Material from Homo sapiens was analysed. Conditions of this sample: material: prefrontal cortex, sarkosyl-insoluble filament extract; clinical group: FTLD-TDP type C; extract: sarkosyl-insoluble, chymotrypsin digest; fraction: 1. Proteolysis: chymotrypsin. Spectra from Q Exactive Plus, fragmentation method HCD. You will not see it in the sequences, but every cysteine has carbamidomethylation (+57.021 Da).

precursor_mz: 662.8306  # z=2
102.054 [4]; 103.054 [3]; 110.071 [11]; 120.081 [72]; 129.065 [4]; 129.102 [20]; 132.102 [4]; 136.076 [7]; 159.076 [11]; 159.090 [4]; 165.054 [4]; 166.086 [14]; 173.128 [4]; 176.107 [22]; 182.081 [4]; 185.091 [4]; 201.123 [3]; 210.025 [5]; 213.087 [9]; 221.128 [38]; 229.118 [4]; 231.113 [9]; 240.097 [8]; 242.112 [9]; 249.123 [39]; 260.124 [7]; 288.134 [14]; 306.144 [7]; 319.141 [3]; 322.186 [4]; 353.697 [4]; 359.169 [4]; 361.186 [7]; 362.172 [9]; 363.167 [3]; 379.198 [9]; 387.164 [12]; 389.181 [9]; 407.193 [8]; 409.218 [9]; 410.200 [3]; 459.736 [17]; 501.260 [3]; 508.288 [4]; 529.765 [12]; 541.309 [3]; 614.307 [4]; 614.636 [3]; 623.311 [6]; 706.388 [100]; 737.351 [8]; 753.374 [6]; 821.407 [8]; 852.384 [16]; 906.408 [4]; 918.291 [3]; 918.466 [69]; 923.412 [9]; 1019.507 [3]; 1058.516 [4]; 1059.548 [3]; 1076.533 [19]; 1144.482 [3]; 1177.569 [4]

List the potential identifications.
FTGTPDPSRSIF (very high)

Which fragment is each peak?
ion	m/z
immonium F	120.08
internal TG	159.08
y1	166.09
internal SI-CO	173.13
internal PS	185.09
internal SI	201.12
internal PD	213.09
a2	221.13
b2-H2O	231.11
internal TGT-H2O	242.11
b2	249.12
internal TGT	260.12
b3-H2O	288.13
b3	306.14
y6++	353.70
a4	379.20
b4-H2O	389.18
b4	407.19
y8++	459.74
y9-H2O++	501.26
y10-H2O++	529.77
internal PSRSI	541.31
y6	706.39
y7	821.41
y8	918.47
y9	1019.51
y10-H2O	1058.52
y10	1076.53